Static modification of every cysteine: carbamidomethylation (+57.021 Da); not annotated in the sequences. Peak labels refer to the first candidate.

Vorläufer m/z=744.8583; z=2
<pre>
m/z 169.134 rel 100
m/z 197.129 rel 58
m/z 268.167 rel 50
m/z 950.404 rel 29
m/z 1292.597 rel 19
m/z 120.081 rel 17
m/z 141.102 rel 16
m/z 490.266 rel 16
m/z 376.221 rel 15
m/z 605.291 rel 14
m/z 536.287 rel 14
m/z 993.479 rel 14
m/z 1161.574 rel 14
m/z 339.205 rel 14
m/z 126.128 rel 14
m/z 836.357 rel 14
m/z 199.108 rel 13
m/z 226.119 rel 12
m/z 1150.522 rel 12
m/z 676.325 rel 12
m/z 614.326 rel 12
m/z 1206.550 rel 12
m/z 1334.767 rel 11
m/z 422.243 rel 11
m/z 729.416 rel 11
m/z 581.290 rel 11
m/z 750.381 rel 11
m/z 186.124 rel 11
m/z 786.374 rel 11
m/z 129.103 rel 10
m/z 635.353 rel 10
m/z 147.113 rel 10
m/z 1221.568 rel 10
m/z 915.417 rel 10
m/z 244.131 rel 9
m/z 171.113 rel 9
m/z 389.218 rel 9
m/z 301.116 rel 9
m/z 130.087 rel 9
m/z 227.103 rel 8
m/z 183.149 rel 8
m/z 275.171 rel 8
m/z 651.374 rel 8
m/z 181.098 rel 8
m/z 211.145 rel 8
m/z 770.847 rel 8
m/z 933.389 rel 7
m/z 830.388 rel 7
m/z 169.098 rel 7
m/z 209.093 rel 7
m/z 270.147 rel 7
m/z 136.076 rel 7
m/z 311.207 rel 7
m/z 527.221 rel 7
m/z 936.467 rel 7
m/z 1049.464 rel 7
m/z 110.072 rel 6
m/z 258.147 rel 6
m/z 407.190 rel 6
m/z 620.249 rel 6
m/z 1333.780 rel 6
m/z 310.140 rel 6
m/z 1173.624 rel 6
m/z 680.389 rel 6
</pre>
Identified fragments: 147.113 [y1], 275.171 [y2], 389.218 [y3], 536.287 [y4], 635.353 [y5], 750.381 [y6], 936.467 [y7], 993.479 [y8], 1161.574 [y10], 581.290 [y10++], 227.103 [b2], 129.103 [y1-H2O], 130.087 [y1-NH3], 258.147 [y2-NH3], 209.093 [b2-H2O], 310.140 [b3-H2O], 407.190 [b4-H2O], 836.357 [b8-H2O], 199.108 [a2], 226.119 [internal PAG], 270.147 [internal TPA], 120.081 [imm(F)]
First choice: EPTPAGWDVFNQK
Confidence: 0.99
Modifications: none | Formula: C68H97N17O21 | Precursor mass error: -1.6 ppm | Matched intensity: 27% | Order not shown by the fragments: E1-P2, P4-A5

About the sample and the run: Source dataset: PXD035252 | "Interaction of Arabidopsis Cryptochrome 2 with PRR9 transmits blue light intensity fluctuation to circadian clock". The sample originates from Arabidopsis thaliana. Sample details: genotype: PRR9:PRR9-GFP transgenic; material: seedlings; treatment: blue light 40 µmol m-2 s-1; time: 5 h blue light from ZT0 (ZT5); medium: MS medium with 3% sucrose; extract: GFP-Trap immunoprecipitation of PRR9-GFP, on-bead trypsin digest. The proteins underwent trypsin digestion. The mass spectrometer used was Orbitrap Fusion Lumos, with HCD as the fragmentation method.